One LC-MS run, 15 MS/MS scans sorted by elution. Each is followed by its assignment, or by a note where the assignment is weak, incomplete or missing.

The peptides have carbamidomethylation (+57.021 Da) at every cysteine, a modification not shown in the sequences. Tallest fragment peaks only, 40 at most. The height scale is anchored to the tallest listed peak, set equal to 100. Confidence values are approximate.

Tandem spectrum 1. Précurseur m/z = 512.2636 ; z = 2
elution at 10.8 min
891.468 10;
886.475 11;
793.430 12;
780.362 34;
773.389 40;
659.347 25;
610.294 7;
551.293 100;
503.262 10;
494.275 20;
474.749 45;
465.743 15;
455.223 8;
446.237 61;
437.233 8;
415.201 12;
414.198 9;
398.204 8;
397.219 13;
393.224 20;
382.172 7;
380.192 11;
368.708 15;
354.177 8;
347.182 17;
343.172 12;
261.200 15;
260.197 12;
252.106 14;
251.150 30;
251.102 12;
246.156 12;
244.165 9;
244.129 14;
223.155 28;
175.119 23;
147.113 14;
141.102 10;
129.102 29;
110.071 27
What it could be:
1. ETK[GG]GTFAR 99%
Marked peaks: 175.12 [y1]; 246.16 [y2]; 393.22 [y3]; 397.22 [y6++]; 455.22 [b3-H2O]; 494.28 [y4]; 503.26 [p-H2O++]; 551.29 [y5]; 793.43 [y6]

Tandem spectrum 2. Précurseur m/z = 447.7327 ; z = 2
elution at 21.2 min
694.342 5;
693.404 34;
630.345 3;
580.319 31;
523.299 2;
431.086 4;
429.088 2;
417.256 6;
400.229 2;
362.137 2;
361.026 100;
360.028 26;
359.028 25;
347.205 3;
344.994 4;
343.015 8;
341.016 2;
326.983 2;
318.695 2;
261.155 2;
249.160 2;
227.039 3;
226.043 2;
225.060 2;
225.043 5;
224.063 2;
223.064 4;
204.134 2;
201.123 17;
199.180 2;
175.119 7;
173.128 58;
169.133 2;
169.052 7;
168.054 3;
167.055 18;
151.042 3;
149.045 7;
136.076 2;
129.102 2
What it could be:
1. TVDVM[Oxidation]VSK 60%
Marked peaks: 129.10 [y1-H2O]; 173.13 [a2]; 201.12 [b2]; 630.35 [y6-CH4SO]; 694.34 [y6]

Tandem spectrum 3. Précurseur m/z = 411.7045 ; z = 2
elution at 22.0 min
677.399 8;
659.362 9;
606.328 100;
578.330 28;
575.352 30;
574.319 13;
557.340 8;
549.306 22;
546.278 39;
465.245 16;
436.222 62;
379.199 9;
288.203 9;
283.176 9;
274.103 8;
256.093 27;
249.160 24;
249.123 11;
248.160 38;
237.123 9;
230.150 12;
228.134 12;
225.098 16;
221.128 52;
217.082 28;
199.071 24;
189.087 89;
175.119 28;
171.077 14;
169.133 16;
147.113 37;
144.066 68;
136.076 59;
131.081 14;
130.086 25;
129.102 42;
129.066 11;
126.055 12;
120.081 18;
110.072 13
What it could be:
1. DTGLGMTK 99%
Marked peaks: 129.10 [y1-H2O]; 130.09 [y1-NH3]; 147.11 [y1]; 189.09 [a2]; 199.07 [b2-H2O]; 217.08 [b2]; 228.13 [int GLG]; 230.15 [y2-H2O]; 248.16 [y2]; 256.09 [b3-H2O]; 274.10 [b3]; 379.20 [y3]; 436.22 [y4]; 549.31 [y5]; 606.33 [y6]

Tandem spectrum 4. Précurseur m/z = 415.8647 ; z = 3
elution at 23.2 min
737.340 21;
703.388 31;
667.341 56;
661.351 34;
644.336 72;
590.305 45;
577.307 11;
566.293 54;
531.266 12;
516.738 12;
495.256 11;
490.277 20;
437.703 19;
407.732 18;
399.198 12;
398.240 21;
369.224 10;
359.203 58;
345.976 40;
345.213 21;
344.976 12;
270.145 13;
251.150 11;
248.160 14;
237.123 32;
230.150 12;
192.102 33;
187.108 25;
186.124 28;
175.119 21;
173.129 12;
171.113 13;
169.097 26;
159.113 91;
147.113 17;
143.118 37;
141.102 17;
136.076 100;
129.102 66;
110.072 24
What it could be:
1. NVSAHCSPAFR 90%
Marked peaks: 110.07 [imm. H]; 175.12 [y1]; 186.12 [a2]; 437.70 [y7++]; 490.28 [y4]; 516.74 [y9++]; 577.31 [y5]; 737.34 [y6]

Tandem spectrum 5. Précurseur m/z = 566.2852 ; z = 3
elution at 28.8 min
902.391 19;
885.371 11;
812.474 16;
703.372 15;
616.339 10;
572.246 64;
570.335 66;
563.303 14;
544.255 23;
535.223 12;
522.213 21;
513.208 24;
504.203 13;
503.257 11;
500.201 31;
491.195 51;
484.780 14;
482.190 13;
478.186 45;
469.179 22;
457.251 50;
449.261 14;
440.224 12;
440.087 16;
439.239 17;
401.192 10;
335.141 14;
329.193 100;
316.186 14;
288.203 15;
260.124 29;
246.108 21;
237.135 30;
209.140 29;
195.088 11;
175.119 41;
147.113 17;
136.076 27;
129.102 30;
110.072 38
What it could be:
1. HVDGYPSEK[GG]IQPGR 99%
Marked peaks: 110.07 [imm. H]; 136.08 [imm. Y]; 175.12 [y1]; 209.14 [a2]; 237.14 [b2]; 329.19 [y3]; 439.24 [y4-H2O]; 440.22 [y4-NH3]; 457.25 [y4]; 544.26 [a5]; 563.30 [y9++]; 570.34 [y5]; 572.25 [b5]; 812.47 [y6]; 885.37 [b8]

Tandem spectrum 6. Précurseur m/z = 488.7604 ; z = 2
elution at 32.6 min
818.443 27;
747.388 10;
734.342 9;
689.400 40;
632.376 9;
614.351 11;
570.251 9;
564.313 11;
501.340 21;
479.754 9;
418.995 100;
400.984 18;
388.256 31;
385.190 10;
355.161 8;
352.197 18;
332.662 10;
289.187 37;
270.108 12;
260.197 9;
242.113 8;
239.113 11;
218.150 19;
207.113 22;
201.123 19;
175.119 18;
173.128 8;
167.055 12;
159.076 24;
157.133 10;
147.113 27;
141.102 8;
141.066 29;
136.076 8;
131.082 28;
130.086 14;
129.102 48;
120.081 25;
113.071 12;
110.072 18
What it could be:
1. GTEGMIVAAK 99%
Marked peaks: 129.10 [y1-H2O]; 130.09 [y1-NH3]; 131.08 [a2]; 141.07 [b2-H2O]; 147.11 [y1]; 159.08 [b2]; 201.12 [y2-NH3]; 218.15 [y2]; 270.11 [b3-H2O]; 289.19 [y3]; 388.26 [y4]; 479.75 [p-H2O++]; 501.34 [y5]; 632.38 [y6]; 689.40 [y7]; 818.44 [y8]

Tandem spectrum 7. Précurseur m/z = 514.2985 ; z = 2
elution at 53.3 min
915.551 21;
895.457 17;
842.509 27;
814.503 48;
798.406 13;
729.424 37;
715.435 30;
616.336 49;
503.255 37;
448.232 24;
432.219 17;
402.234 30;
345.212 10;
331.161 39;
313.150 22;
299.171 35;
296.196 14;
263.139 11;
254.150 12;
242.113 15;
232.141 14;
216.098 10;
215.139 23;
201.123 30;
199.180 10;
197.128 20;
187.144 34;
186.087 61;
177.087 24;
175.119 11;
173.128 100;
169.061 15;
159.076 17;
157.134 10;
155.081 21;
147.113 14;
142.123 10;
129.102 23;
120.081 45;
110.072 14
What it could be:
1. GQLLLAAEGR 99%
Marked peaks: 169.06 [b2-NH3]; 175.12 [y1]; 186.09 [b2]; 232.14 [y2]; 299.17 [b3]; 432.22 [y4]; 503.26 [y5]; 616.34 [y6]; 729.42 [y7]; 842.51 [y8]

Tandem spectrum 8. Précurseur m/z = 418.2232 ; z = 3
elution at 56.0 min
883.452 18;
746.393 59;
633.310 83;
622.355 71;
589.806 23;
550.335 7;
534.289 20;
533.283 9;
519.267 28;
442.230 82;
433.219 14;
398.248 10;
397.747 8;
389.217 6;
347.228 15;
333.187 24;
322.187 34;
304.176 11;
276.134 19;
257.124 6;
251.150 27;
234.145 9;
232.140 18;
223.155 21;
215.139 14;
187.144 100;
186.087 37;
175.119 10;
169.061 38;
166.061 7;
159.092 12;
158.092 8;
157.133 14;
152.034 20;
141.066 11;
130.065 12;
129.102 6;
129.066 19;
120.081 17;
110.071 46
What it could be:
1. GQAIHINWTGR 99%
Marked peaks: 110.07 [imm. H]; 158.09 [a2]; 159.09 [imm. W]; 169.06 [b2-NH3]; 175.12 [y1]; 186.09 [b2]; 223.16 [int IH-CO]; 232.14 [y2]; 251.15 [int IH]; 257.12 [b3]; 322.19 [int AIH]; 333.19 [y3]; 442.23 [y7++]; 519.27 [y4]; 534.29 [y9++]; 589.81 [y10-NH3++]; 633.31 [y5]; 746.39 [y6]; 883.45 [y7]

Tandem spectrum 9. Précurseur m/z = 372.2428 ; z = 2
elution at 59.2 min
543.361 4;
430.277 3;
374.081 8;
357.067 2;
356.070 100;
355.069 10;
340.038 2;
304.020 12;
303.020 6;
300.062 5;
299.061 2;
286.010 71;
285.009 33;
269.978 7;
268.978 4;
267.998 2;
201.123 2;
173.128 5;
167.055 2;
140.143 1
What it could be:
1. ISLAALR 90%
Marked peaks: 173.13 [a2]; 201.12 [b2]; 430.28 [y4]; 543.36 [y5]

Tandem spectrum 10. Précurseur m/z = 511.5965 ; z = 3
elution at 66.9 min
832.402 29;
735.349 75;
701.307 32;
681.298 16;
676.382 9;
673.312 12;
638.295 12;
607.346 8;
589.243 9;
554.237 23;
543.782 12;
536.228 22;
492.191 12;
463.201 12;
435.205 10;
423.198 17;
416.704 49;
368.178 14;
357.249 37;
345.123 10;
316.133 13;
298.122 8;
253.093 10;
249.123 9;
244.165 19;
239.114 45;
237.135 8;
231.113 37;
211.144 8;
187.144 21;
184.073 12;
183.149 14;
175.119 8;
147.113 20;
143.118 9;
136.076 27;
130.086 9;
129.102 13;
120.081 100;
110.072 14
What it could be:
1. EFAVHDINSYPIK 90%
Marked peaks: 110.07 [imm. H]; 120.08 [imm. F]; 129.10 [y1-H2O]; 130.09 [y1-NH3]; 136.08 [imm. Y]; 147.11 [y1]; 249.12 [a2]; 357.25 [y3]; 543.78 [y9++]; 607.35 [y5]; 681.30 [b6-H2O]
Further peaks fit a co-eluting peptide: THPSMFPPSCFPK, charge 3, m/z 511.57; its peaks: 239.11 [b2]; 244.17 [y2]; 423.20 [b4]; 554.24 [b5]; 638.30 [y5]; 701.31 [b6]; 735.35 [y6]; 832.40 [y7]

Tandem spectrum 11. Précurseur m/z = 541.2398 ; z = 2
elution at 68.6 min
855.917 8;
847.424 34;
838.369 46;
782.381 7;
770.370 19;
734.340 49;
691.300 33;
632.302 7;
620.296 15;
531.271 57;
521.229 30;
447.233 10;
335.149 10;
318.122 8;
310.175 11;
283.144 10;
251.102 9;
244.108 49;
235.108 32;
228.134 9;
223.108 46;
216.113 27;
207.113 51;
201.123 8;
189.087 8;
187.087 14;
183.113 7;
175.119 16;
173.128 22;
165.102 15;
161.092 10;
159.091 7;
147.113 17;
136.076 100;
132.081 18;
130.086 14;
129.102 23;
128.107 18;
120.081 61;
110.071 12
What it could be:
1. GWFCPVCR 99%
Marked peaks: 120.08 [imm. F]; 159.09 [imm. W]; 175.12 [y1]; 216.11 [a2]; 244.11 [b2]; 318.12 [y2-NH3]; 335.15 [y2]; 531.27 [y4]; 691.30 [y5]; 838.37 [y6]

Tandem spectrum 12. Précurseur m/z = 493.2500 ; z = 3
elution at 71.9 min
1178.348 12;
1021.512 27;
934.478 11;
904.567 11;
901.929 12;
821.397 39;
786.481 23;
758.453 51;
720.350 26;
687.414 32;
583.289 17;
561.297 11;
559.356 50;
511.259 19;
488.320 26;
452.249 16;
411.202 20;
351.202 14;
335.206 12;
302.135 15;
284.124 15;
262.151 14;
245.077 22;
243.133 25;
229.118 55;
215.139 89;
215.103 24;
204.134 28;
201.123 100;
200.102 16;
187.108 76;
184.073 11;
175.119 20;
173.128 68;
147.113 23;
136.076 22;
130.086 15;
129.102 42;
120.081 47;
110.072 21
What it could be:
1. LEDVSITHMTFGK 99%
Marked peaks: 110.07 [imm. H]; 120.08 [imm. F]; 129.10 [y1-H2O]; 130.09 [y1-NH3]; 147.11 [y1]; 173.13 [int SI-CO]; 187.11 [y2-NH3]; 201.12 [int SI]; 204.13 [y2]; 215.10 [int DV]; 215.14 [a2]; 243.13 [b2]; 245.08 [int ED]; 284.12 [int DVS-H2O]; 302.14 [int DVS]; 351.20 [y3]; 411.20 [y7++]; 452.25 [y4]; 511.26 [y9++]; 583.29 [y5]; 720.35 [y6]; 821.40 [y7]; 934.48 [y8]; 1021.51 [y9]
Further peaks fit a co-eluting peptide: DLAQALISR, charge 2, m/z 493.79; its peaks: 175.12 [y1]; 229.12 [b2]; 262.15 [y2]; 488.32 [y4]; 559.36 [y5]; 687.41 [y6]; 758.45 [y7]

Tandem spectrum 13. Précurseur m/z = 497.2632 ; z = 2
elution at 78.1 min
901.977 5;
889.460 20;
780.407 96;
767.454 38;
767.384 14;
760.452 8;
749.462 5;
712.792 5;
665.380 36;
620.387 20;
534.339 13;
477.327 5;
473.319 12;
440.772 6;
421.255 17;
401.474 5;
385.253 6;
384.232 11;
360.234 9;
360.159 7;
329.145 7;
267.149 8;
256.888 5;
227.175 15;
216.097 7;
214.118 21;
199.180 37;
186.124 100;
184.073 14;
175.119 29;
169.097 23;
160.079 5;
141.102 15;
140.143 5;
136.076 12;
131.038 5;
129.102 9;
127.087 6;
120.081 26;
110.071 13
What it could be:
1. NVDMLFVR 99%
Marked peaks: 120.08 [imm. F]; 175.12 [y1]; 186.12 [a2]; 214.12 [b2]; 329.15 [b3]; 360.16 [int DML]; 421.26 [y3]; 534.34 [y4]; 665.38 [y5]; 780.41 [y6]
Further peaks fit a co-eluting peptide: LLFFIGKR, charge 2, m/z 497.32; its peaks: 227.18 [b2]; 360.23 [y3]; 473.32 [y4]; 620.39 [y5]; 767.45 [y6]

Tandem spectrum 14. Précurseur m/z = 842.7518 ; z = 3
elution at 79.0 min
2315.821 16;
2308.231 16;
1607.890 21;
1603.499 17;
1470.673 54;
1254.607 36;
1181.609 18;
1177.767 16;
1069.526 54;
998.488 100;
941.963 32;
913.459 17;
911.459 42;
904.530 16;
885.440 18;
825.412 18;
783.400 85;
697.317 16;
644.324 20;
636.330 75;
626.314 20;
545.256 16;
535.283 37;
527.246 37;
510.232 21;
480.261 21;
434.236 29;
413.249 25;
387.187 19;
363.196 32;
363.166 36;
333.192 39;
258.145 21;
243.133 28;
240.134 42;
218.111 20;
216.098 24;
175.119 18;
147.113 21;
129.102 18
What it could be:
1. GSIESAVGK[GG]ISEGQASQFTTATSR 99%
Marked peaks: 175.12 [y1]; 216.10 [int SQ]; 240.13 [b3-H2O]; 243.13 [int IE]; 258.15 [b3]; 363.17 [int SQF]; 363.20 [y3]; 387.19 [b4]; 413.25 [int GK[GG]I]; 434.24 [y4]; 527.25 [b6-H2O]; 535.28 [y5]; 545.26 [b6]; 626.31 [b7-H2O]; 636.33 [y6]; 644.32 [b7]; 783.40 [y7]; 911.46 [y8]; 913.46 [y16++]; 941.96 [y17++]; 998.49 [y9]; 1069.53 [y10]; 1254.61 [y12]; 1470.67 [y14]

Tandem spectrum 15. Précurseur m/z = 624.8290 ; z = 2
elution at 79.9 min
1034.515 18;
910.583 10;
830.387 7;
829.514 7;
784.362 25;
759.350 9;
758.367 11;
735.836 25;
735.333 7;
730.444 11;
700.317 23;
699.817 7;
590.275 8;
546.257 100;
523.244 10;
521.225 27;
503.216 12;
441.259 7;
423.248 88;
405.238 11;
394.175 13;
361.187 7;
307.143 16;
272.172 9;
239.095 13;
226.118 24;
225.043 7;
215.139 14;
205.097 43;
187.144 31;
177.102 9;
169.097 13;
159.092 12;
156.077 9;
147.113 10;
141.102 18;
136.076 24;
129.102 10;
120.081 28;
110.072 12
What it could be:
1. TIYLDELEPR 90%
Marked peaks: 136.08 [imm. Y]; 187.14 [a2]; 215.14 [b2]; 272.17 [y2]; 758.37 [y6]; 1034.52 [y8]

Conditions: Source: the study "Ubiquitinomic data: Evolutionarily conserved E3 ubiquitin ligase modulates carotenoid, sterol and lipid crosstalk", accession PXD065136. Sample from Phaffia rhodozyma. The study asks how the E3 ubiquitin ligase PTR1 regulates carotenoid, sterol and lipid metabolism in the astaxanthin-producing yeast Xanthophyllomyces dendrorhous. Ubiquitinated peptides from wild-type strain CBS 6938 cells were compared with those from a PTR1-disrupted mutant. Conditions of this sample: strain: CBS 6938; material: cells; time: 12 h culture; extract: K-ε-GG ubiquitin remnant peptide enrichment. The sample was digested using trypsin. Spectra from Q Exactive HF-X, fragmentation method HCD.